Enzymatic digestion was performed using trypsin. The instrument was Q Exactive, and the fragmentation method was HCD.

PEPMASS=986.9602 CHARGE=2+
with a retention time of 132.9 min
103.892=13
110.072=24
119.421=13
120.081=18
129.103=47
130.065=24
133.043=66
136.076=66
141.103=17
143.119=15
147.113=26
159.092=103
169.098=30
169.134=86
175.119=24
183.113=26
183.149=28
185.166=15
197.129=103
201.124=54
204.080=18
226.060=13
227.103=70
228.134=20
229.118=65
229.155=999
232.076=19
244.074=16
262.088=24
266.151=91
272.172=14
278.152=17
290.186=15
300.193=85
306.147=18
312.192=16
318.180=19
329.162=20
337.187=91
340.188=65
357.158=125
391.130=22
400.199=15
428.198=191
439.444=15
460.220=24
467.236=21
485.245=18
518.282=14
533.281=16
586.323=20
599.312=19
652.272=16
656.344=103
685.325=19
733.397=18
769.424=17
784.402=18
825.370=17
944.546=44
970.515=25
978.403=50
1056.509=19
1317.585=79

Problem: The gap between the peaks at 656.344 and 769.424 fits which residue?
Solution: A residue mass of 113.084, that of leucine or isoleucine (L/I), matches the observed gap of 113.080.

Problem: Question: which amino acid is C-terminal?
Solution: Leucine or isoleucine (L/I).

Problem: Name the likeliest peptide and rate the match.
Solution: C[+57.0215]TEEGKWSPELPVC[+57.0215]API 99%

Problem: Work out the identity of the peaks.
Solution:
mz,ion
229.155,y2
428.198,int. PVC[+57.0215]A
357.158,int. PVC[+57.0215]
656.344,y6
159.092,immonium W
197.129,int. PV
169.134,int. PV-CO
300.193,y3
1317.585,b11
227.103,int. PE
133.043,a1
340.188,int. PEL
978.403,b8
169.098,int. AP
262.088,b2
460.220,y4
391.130,b3
232.076,int. C[+57.0215]A
204.080,int. C[+57.0215]A-CO
141.103,int. AP-CO
769.424,y7
244.074,b2-H2O

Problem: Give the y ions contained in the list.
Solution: y2, y3, y4, y6 and y7.

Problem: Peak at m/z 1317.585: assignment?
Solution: m/z 1317.585 represents b11, namely the first 11 residues (CTEEGKWSPEL), charge 1+.

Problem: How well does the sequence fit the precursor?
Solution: The calculated m/z is 986.9608, so the error is -0.6 ppm.